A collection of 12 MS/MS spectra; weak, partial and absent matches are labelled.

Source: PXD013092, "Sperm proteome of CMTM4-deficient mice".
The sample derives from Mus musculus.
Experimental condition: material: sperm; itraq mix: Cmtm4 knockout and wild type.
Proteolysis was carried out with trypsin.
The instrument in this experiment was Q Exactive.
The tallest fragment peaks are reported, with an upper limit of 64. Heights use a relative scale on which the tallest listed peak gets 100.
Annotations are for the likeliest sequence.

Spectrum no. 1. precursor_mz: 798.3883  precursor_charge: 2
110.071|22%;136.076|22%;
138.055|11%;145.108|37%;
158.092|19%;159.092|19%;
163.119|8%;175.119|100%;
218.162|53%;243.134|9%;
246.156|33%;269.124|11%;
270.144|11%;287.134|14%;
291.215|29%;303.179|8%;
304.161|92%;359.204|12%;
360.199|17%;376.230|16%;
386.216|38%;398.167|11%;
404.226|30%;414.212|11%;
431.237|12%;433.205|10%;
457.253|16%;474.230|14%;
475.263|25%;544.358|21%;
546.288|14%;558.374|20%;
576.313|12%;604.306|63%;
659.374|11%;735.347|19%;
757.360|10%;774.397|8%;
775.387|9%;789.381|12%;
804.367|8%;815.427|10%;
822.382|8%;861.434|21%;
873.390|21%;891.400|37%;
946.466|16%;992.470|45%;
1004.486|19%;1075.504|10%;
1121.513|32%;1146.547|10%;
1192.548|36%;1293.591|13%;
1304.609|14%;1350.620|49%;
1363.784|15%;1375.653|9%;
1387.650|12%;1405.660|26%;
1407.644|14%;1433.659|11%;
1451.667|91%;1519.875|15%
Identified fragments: y1 +R 175.119, y2 +E 304.161, y3 +E 433.205, y4 +L 546.288, y5 +I 659.374, y6 +S(+27.99) 774.397, y7 +S 861.434, y8 +M 992.470, y9 +E 1121.513, y10 +A 1192.548, y11 +T 1293.591, y12 +G 1350.620, b1 +(+144.10)-T 246.156, b2 +G 303.179, b3 +T 404.226, b4 +A 475.263, b5 +E 604.306, b6 +M 735.347, b7 +S 822.382, y1-NH3 158.092, y2-NH3 287.134, b3-H2O 386.216, b4-H2O 457.253, b7-H2O 804.367, a1 218.162, a3 376.230, a5 576.313, parent-H2O^2 789.381, int(LE) 243.134, tag ion 145.108
Top hit: (+144.10)-TGTAEMSS(+27.99)ILEER (90%)
Share of listed intensity explained: 59%
Backbone bonds with an ion: 12 of 12
Organism: Mus musculus
Residues whose order the peaks leave open: none

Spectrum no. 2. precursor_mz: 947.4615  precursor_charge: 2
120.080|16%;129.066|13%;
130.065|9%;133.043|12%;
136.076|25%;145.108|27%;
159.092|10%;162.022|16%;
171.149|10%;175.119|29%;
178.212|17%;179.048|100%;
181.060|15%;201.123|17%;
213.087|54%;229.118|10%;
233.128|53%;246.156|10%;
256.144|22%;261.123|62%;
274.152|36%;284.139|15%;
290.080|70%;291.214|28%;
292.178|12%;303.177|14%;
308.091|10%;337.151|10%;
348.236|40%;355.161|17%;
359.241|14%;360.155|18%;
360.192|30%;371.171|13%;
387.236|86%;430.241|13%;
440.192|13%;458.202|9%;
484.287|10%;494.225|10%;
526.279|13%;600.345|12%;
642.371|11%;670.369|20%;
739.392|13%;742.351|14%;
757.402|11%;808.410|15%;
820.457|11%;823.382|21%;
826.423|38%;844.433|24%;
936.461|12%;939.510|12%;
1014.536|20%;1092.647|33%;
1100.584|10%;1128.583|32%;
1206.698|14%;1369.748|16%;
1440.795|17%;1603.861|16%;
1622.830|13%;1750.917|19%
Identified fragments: y1 +C(+57.02) 179.048, y2 +E 308.091, b1 +(+144.10)-E 274.152, b2 +I 387.236, b3 +P 484.287, b4 +W 670.369, b5 +S 757.402, b6 +S 844.433, b8 +IG 1014.536, b9 +N 1128.583, y2-H2O 290.080, b5-H2O 739.392, b6-H2O 826.423, b7-H2O 939.510, a1 246.156, a2 359.241, a4 642.371, a9 1100.584, int(PYV) 360.192, int(PWS) 371.171, int(PWSS) 458.202, Imm-C(cam) 133.043, Imm-Y 136.076, Imm-W 159.092, tag ion 145.108
Top hit: (+144.10)-EIPWSSIGNPYVVEC(+57.02) (99%)
Share of listed intensity explained: 46%
Backbone bonds with an ion: 10 of 14
Organism: Mus musculus
Residues whose order the peaks leave open: I7-G8, P10-V13

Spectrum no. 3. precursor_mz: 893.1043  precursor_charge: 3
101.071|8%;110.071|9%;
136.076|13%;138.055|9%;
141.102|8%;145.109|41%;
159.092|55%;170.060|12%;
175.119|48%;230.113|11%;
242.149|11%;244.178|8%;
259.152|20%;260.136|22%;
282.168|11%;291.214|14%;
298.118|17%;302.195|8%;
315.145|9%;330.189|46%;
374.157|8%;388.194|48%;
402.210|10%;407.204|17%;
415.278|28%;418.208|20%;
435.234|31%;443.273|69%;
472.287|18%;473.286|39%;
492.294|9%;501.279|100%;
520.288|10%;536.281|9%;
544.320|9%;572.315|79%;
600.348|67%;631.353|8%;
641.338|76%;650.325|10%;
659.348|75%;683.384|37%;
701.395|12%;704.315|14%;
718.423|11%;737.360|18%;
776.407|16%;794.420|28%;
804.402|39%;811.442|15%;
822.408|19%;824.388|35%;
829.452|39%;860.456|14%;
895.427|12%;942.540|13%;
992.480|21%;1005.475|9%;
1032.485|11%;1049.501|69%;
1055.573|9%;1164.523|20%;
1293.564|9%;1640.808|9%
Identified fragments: y1 +R 175.119, y3 +PY 435.234, y4 +T 536.281, y5 +N 650.325, y6 +S 737.360, y7 +S 824.388, y8 +A 895.427, y9 +P 992.480, y10 +G 1049.501, y11 +N(+0.98) 1164.523, y12 +E 1293.564, b1 +(+144.10)-D 260.136, b2 +Q 388.194, b3 +L 501.279, b4 +V 600.348, b5 +T 701.395, b6 +Q 829.452, b7 +L 942.540, y3-NH3 418.208, b5-H2O 683.384, b6-H2O 811.442, a3 473.286, int(TQ) 230.113, int(QL) 242.149, int(QW) 315.145, Imm-Q 101.071, Imm-Y 136.076, Imm-W 159.092, tag ion 145.109
Top hit: (+144.10)-DQLVTQLQWQEN(+0.98)GPASSNTPYR (99%)
Share of listed intensity explained: 53%
Backbone bonds with an ion: 18 of 21
Organism: Mus musculus
Residues whose order the peaks leave open: Q8-Q10, P20-Y21

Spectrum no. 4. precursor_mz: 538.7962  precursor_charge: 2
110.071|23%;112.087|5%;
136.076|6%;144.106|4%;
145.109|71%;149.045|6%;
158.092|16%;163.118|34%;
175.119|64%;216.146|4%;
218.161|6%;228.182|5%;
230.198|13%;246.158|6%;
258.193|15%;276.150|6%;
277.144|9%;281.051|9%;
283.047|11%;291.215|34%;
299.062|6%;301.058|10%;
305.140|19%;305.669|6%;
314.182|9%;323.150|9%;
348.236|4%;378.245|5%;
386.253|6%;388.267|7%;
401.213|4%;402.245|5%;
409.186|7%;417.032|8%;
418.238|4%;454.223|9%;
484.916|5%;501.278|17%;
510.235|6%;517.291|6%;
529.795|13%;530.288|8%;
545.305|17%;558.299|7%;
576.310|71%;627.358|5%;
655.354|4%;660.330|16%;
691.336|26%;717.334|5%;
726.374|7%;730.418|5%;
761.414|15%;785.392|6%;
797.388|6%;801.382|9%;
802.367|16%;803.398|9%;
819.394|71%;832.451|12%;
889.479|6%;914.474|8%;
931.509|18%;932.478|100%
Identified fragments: y1 +R 175.119, y4 +SGV 418.238, y6 +GT 576.310, y7 +N(+0.98) 691.336, y8 +Q 819.394, b1 +(+144.10)-I 258.193, b2 +Q 386.253, b3 +N(+0.98) 501.278, b4 +G 558.299, b7 +TSG 803.398, y1-NH3 158.092, y3-NH3 314.182, y4-NH3 401.213, y8-H2O 801.382, y8-NH3 802.367, b7-H2O 785.392, a1 230.198, Imm-R-NH3 112.087, tag ion 145.109
Top hit: (+144.10)-IQN(+0.98)GTSGVR (99%)
Share of listed intensity explained: 46%
Backbone bonds with an ion: 7 of 8
Organism: Mus musculus
Residues whose order the peaks leave open: S6-G7

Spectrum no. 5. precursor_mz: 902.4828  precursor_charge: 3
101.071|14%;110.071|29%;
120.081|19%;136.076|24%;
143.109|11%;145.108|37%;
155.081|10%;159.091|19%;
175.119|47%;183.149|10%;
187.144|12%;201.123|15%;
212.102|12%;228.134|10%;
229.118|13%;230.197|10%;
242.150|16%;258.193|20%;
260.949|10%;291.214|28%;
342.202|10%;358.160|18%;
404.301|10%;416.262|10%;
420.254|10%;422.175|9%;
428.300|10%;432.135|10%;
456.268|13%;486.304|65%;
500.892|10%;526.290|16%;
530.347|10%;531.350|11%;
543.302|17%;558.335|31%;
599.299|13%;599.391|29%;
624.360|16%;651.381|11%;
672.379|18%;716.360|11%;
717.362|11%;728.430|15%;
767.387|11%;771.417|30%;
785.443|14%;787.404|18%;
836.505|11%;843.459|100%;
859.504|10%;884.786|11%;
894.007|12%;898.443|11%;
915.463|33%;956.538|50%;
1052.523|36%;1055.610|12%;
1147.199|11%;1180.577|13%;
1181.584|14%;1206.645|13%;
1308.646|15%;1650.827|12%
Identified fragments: y1 +R 175.119, y3 +LQ 416.262, y5 +AA 558.335, y6 +N 672.379, y7 +N(+0.98) 787.404, y8 +Q 915.463, y9 +H 1052.523, y10 +Q 1180.577, y11 +Q 1308.646, y14 +QTL 1650.827, b1 +(+144.10)-I 258.193, b3 +LD 486.304, b4 +L 599.391, b5 +E 728.430, b6 +D 843.459, b7 +L 956.538, b8 +V 1055.610, y8-NH3 898.443, a1 230.197, int(LD-CO) 201.123, int(VQ) 228.134, int(LD) 229.118, int(LQ) 242.150, int(LDL) 342.202, int(DLE) 358.160, Imm-Q 101.071, Imm-H 110.071, tag ion 145.108, y10 iso1 1181.584
Top hit: (+144.10)-ILDLEDLVQTLQQHQN(+0.98)NAALQR (90%); (+144.10)-ILDLEDLVQTLQQHQNN(+0.98)AALQR (5%)
Share of listed intensity explained: 61%
Backbone bonds with an ion: 16 of 21
Organism: Mus musculus
Residues whose order the peaks leave open: L2-D3, Q9-L11, L20-Q21

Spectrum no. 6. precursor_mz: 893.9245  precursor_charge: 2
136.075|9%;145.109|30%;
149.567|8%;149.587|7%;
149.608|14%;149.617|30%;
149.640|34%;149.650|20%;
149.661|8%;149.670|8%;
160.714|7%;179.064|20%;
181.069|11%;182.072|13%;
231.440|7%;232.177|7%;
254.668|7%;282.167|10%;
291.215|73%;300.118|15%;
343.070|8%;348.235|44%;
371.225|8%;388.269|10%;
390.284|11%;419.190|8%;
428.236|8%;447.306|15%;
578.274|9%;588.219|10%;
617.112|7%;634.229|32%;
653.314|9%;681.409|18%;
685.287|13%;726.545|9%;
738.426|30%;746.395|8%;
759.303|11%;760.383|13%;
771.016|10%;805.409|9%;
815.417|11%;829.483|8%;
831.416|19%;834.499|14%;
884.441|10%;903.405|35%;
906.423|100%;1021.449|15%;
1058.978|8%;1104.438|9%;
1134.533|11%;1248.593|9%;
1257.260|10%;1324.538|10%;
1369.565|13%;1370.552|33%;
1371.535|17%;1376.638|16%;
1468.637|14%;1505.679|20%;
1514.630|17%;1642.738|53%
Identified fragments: y1 +K(+144.10) 291.215, y2 +V 390.284, y7 884.441, y8 +D(+21.98) 1021.449, y9 +I 1134.533, y11 +QN 1376.638, y12 +E 1505.679, b1 +(+144.10)-H 282.167, b4 +EQN 653.314, b6 +ID(+21.98) 903.405, Imm-Y 136.075, tag ion 145.109
Top hit: (+144.10)-HEQNIDC(+57.02)GGGYVK(+144.10) with a sodium ion in place of a proton (+21.982 Da) (unlocalised) (90%)
Organism: Mus musculus

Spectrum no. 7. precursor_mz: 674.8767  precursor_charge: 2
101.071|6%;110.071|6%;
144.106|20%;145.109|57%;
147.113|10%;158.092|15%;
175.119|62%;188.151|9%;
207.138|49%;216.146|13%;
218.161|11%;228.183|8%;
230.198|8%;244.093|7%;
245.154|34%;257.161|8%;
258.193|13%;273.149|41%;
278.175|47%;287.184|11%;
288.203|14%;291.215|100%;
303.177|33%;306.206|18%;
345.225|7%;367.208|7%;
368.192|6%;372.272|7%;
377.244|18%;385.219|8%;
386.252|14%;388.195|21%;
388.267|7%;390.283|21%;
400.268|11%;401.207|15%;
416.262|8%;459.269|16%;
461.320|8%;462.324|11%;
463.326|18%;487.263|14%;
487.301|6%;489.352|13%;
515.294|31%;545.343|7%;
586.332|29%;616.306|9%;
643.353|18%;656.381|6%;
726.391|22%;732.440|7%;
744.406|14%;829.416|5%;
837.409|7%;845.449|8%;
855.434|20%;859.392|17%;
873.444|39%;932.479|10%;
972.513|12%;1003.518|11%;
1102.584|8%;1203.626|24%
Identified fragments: y1 +R 175.119, y2 +I 288.203, y8 845.449, y9 +S 932.479, y10 +A 1003.518, y11 +V 1102.584, b2 +(+144.10)-TV 345.225, b3 +A 416.262, y1-NH3 158.092, a1 218.161, a3 388.267, tag ion 145.109
Top hit: (+144.10)-TVASAATANEIR with an M+1 precursor (75%); anything else (25%)

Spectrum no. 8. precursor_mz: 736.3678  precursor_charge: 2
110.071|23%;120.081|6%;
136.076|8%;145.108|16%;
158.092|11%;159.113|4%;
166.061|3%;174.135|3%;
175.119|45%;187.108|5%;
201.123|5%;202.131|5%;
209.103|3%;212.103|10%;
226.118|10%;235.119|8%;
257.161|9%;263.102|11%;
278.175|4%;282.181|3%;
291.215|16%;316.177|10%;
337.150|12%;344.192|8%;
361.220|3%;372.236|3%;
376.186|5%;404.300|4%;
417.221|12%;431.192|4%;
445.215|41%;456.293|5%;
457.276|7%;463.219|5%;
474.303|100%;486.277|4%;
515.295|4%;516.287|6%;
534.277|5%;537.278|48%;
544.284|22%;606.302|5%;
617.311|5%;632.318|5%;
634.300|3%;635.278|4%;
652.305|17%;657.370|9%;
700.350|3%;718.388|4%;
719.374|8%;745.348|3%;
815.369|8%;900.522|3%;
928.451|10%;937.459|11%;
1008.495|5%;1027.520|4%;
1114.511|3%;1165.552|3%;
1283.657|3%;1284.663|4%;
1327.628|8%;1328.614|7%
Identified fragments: y1 +R 175.119, y5 537.278, y6 +N(+0.98) 652.305, y7 +Y 815.369, y8 +L 928.451, y9 +V 1027.520, b1 +(+144.10)-G 202.131, b2 +N 316.177, b3 +E 445.215, b4 +V 544.284, b5 +L 657.370, y1-NH3 158.092, y6-H2O 634.300, y6-NH3 635.278, a1 174.135, a3 417.221, a4 516.287, Imm-F 120.081, Imm-Y 136.076, tag ion 145.108
Top hit: (+144.10)-GNEVLYN(+0.98)GFTGR (99%)
Share of listed intensity explained: 44%
Backbone bonds with an ion: 8 of 11
Residues whose order the peaks leave open: G8-G11

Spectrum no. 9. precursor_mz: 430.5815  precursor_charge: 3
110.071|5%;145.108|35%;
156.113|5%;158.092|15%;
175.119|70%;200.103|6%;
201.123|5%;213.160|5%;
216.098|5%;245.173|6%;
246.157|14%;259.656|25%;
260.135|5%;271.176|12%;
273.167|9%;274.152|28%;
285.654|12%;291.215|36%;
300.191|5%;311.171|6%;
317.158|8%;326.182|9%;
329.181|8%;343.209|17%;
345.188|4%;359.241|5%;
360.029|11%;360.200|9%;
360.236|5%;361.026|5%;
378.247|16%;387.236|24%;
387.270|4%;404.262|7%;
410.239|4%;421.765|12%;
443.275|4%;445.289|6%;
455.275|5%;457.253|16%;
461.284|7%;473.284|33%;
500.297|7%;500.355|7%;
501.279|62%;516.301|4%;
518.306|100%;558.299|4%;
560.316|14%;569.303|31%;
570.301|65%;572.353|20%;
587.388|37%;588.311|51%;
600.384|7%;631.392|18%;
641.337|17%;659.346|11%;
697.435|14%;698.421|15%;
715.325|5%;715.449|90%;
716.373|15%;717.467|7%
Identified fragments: y1 +K(+144.10) 291.215, y2 +S 378.247, y3 +T(-18.01) 461.284, y4 +G 518.306, y4^2 259.656, y5 +I 631.392, b1 +(+144.10)-E 274.152, b2 +L 387.236, b3 +N 501.279, b4 +S 588.311, b5 +A 659.346, y2-H2O 360.236, y3-H2O 443.275, y4-H2O 500.297, b4-H2O 570.301, b5-H2O 641.337, a1 246.157, a2 359.241, a3 473.284, a4 560.316, int(SAIG) 329.181, tag ion 145.108
Top hit: (+144.10)-ELNSAIGT(-18.01)SK(+144.10) (85%); (+144.10)-ELNSAIGTS(-18.01)K(+144.10) (5%)
Share of listed intensity explained: 52%
Backbone bonds with an ion: 9 of 9
Organism: Mus musculus
Residues whose order the peaks leave open: none

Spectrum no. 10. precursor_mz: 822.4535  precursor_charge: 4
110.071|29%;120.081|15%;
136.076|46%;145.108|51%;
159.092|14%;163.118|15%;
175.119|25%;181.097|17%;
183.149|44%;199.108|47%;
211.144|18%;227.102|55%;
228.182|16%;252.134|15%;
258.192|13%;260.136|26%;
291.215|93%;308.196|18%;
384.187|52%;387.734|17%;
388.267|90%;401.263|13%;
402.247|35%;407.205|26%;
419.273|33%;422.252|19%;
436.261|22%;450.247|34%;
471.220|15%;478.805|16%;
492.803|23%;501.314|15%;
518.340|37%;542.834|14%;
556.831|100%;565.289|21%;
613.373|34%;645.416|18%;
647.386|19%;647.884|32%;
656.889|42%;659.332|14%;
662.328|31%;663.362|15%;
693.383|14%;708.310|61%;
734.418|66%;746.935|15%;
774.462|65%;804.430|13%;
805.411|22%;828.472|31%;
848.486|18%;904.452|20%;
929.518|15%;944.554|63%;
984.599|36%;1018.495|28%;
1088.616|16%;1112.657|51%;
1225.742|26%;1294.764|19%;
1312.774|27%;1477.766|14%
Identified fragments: y1 +K(+144.10) 291.215, y2 +Q 419.273, y3 +V 518.340, y4 +E 647.386, y5 +S 734.418, y7 +PI 944.554, y9 +GS 1088.616, y12 +PEY 1477.766, b3 +(+144.10)-VK(+144.10)E 645.416, b4 +E 774.462, b4^2 387.734, b5^2 +P 436.261, b6 +L 984.599, b6^2 492.803, b7 +Q 1112.657, b7^2 556.831, b8 +L 1225.742, b8^2 613.373, b9 +S 1312.774, b9^2 656.889, b13^2 848.486, y2-H2O 401.263, y2-NH3 402.247, y3-NH3 501.314, b9-H2O 1294.764, b9-H2O^2 647.884, b11-H2O^2 746.935, int(PT-H2O) 181.097, int(PL-CO) 183.149, int(PT) 199.108, int(PL) 211.144, int(EP) 227.102, int(PTAN) 384.187, Imm-Y 136.076, tag ion 145.108
Top hit: (+144.10)-VK(+144.10)EEPLQLSPTANIPEYGSPISEVQK(+144.10) with an M+1 precursor (98%)
Share of listed intensity explained: 65%
Backbone bonds with an ion: 16 of 25
Organism: Mus musculus
Residues whose order the peaks leave open: V1-E3, P10-N13, P15-Y17, G18-S19, P20-I21

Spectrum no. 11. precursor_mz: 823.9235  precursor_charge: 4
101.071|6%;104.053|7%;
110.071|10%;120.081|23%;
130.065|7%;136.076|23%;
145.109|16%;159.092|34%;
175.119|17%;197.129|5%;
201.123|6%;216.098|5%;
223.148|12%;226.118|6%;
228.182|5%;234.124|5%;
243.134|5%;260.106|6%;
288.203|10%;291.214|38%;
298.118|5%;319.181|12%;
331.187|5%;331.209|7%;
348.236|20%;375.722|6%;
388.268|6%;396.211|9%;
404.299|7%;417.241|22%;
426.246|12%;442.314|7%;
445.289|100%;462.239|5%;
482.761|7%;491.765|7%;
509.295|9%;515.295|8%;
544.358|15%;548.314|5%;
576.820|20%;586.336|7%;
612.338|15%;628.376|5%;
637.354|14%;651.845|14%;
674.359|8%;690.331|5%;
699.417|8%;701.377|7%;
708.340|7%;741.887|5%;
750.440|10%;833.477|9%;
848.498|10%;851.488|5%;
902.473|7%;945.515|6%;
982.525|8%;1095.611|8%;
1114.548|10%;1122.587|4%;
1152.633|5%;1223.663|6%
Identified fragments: y1 +K(+144.10) 291.214, y2 +G 348.236, y3 +P 445.289, y3^2 223.148, y4 +V 544.358, b3 +(+144.10)-GGH 396.211, b4 +L 509.295, b5 +Q 637.354, b5^2 319.181, b6 +L 750.440, b6^2 375.722, b7 +T 851.488, b7^2 426.246, b8 +M 982.525, b8^2 491.765, b9 +L 1095.611, b9^2 548.314, b10 +G 1152.633, b10^2 576.820, b11 +A 1223.663, b11^2 612.338, b13^2 +MQ 741.887, y2-NH3 331.209, b7-H2O 833.477, b7-H2O^2 417.241, b8-H2O^2 482.761, b20-NH3^2 1114.548, int(VP) 197.129, int(SQ) 216.098, int(MQ) 260.106, Imm-Q 101.071, Imm-M 104.053, Imm-H 110.071, Imm-Y 136.076, Imm-W 159.092, tag ion 145.109
Top hit: (+144.10)-GGHLQLTMLGAMQVSQYGDLANWMVPGK(+144.10) with an M+2 precursor (90%); (+144.10)-GGHLQLTMLGAMQVSQYGDLAN(+0.98)WMVPGK(+144.10) with an M+1 precursor (5%)
Share of listed intensity explained: 71%
Backbone bonds with an ion: 14 of 27
Residues whose order the peaks leave open: G1-H3, M12-Q13, V14-M24

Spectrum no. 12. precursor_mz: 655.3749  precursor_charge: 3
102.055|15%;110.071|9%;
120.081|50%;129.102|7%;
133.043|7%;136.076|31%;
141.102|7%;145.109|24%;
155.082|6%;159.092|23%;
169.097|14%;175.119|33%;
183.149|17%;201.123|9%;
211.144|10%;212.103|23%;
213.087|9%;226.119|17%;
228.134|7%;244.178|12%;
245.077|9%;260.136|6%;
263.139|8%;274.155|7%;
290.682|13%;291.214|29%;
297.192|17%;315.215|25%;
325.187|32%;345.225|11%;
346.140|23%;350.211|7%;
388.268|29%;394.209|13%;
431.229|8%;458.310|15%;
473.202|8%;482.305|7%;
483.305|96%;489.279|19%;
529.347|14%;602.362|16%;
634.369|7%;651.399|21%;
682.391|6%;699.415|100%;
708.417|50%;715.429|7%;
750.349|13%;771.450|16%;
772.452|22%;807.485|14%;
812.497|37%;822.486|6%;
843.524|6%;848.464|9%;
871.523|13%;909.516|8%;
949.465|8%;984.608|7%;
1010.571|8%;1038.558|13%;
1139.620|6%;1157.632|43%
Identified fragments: y1 +R 175.119, y4 +SNI 489.279, y5 +I 602.362, y6 +P 699.415, y6^2 350.211, y7 +I 812.497, y8 +D(-18.01) 909.516, y9 +T 1010.571, y10 +F 1157.632, b1 +(+144.10)-V 244.178, b2 +A 315.215, b4 +PA 483.305, b6 +PA 651.399, b7 +G 708.417, b8 +V 807.485, y6-NH3 682.391, y10-H2O 1139.620, int(AP-CO) 141.102, int(AP) 169.097, int(IP-CO) 183.149, int(IS) 201.123, int(IP) 211.144, int(PAG) 226.119, int(NI) 228.134, int(PAGV) 325.187, int(FTD(-18.01)) 346.140, int(PAPAG) 394.209, Imm-F 120.081, tag ion 145.109
Top hit: (+144.10)-VAPAPAGVFTD(-18.01)IPISNIR (75%); (+144.10)-VAPAPAGVFT(-18.01)DIPISNIR (15%)
Organism: Mus musculus